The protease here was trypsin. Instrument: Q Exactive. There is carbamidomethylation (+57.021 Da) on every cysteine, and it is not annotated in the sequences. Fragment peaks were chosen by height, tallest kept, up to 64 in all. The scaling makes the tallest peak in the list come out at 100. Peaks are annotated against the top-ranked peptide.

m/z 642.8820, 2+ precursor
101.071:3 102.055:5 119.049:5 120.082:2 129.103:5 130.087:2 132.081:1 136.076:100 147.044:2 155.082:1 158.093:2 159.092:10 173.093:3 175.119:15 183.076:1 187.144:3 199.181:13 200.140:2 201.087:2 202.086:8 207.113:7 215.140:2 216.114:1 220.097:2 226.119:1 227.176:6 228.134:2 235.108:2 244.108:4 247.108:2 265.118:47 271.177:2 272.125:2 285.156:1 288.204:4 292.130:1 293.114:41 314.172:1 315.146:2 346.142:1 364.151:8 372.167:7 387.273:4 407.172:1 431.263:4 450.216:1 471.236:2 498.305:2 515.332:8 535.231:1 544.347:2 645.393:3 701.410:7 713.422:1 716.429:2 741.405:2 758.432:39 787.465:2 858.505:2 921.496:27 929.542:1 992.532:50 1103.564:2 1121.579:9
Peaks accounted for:
- E immonium, 102.06
- y1-H2O, 129.10
- y1-NH3, 130.09
- a2, 199.18
- b2, 227.18
- y4, 431.26
- y5, 544.35
- y6, 645.39
- a8, 713.42
- y7, 716.43
- b8, 741.41
- y8, 787.47
- y9, 858.51
- y10, 929.54
Top hit: LLEAAAATLGNLK (confidence 0.90)
Mods: none | Formula: C57H101N15O18 | Theoretical neutral mass: 1283.7449 Da | Explained intensity: 10% | Source protein: HEAT repeat domain-containing protein (FUT82_07410, A0A0B7GYE4) | Residues: 159-171 | Measured neutral mass: 1283.749 Da | Order not shown by the fragments: G10-K13
Probably mixed in: YEAYGWQVLR (2+, m/z 642.82): y1 175.12, y2 288.20, b2 293.11, b3 364.15, y3 387.27, y4 515.33, y5 701.41, y6 758.43, y7 921.50, y8 992.53, y9 1121.58